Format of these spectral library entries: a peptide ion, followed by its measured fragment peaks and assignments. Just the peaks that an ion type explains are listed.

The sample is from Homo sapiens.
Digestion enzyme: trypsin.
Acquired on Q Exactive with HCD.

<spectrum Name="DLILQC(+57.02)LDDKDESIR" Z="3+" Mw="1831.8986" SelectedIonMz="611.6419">
<peaks>
<p mz="201.12" intensity="999" label="a2"/>
<p mz="229.12" intensity="450" label="b2"/>
<p mz="242.15" intensity="164" label="int. LQ"/>
<p mz="342.20" intensity="101" label="b3"/>
<p mz="375.24" intensity="78" label="y3"/>
<p mz="402.18" intensity="90" label="int. LQC(+57.02)"/>
<p mz="431.72" intensity="82" label="y7²⁺"/>
<p mz="489.23" intensity="74" label="y8²⁺"/>
<p mz="504.28" intensity="268" label="y4"/>
<p mz="545.77" intensity="109" label="y9²⁺"/>
<p mz="619.30" intensity="291" label="y5"/>
<p mz="625.79" intensity="215" label="y10²⁺"/>
<p mz="680.81" intensity="257" label="y11-H2O²⁺"/>
<p mz="681.31" intensity="561" label="y11-NH3²⁺"/>
<p mz="689.82" intensity="134" label="y11²⁺"/>
<p mz="746.36" intensity="280" label="y12²⁺"/>
<p mz="747.40" intensity="322" label="y6"/>
<p mz="862.43" intensity="187" label="y7"/>
<p mz="977.46" intensity="454" label="y8"/>
<p mz="1090.53" intensity="320" label="y9"/>
<p mz="1250.58" intensity="397" label="y10"/>
<p mz="1361.61" intensity="92" label="y11-NH3"/>
</peaks>
</spectrum>
Certainty: very strong, 99%